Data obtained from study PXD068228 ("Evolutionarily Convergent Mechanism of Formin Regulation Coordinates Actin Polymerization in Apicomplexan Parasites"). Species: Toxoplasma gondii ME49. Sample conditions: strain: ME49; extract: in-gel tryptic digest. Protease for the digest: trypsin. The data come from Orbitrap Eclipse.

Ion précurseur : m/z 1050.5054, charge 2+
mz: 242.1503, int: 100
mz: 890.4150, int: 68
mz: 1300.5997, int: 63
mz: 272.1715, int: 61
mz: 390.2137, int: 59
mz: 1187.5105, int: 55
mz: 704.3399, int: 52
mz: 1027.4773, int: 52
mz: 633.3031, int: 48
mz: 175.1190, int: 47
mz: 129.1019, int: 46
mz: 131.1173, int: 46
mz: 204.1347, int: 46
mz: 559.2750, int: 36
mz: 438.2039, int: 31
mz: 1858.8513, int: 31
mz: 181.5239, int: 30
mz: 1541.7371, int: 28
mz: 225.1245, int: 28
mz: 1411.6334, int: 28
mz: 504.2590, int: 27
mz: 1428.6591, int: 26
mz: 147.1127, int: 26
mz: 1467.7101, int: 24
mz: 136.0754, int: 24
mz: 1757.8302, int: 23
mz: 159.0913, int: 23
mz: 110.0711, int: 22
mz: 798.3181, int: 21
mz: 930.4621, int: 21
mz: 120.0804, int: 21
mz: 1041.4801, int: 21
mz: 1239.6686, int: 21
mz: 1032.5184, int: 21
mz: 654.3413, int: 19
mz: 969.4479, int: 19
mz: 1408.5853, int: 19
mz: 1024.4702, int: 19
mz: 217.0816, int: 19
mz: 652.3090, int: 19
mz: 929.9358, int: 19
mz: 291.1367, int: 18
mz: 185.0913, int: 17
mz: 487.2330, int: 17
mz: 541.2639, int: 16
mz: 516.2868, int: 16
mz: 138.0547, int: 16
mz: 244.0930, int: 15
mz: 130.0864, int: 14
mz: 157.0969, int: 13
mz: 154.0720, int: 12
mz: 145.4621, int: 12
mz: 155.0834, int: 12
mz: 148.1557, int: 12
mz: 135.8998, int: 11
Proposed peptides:
  LQTTDLQLC[Carbamidomethyl]HWAENWGK 99%
Formula: C93H138N26O28S
Monoisotopic mass: 2098.9895 Da
Error: +3.2 ppm
Bond coverage: 14 of 16
Species: Toxoplasma gondii
Stretches of unproven order: L1-Q2, T4-D5
Explained peaks: 147.11 y_1 +K | 204.13 y_2 +G | 390.21 y_3 +W | 504.26 y_4 +N | 633.30 y_5 +E | 704.34 y_6 +A | 890.42 y_7 +W | 1027.48 y_8 +H | 1187.51 y_9 +C[Carbamidomethyl] | 1300.60 y_10 +L | 1428.66 y_11 +Q | 1541.74 y_12 +L | 1757.83 y_14 +TD | 1858.85 y_15 +T | 929.94 y_15++ | 242.15 b_2 +LQ | 559.28 b_5 +TTD | 1467.71 b_12 | 129.10 y_1-H2O | 130.09 y_1-NH3 | 487.23 y_4-NH3 | 1411.63 y_11-NH3 | 225.12 b_2-NH3 | 541.26 b_5-H2O | 654.34 b_6-H2O | 217.08 TD internal | 244.09 EN internal | 110.07 immonium H | 159.09 immonium W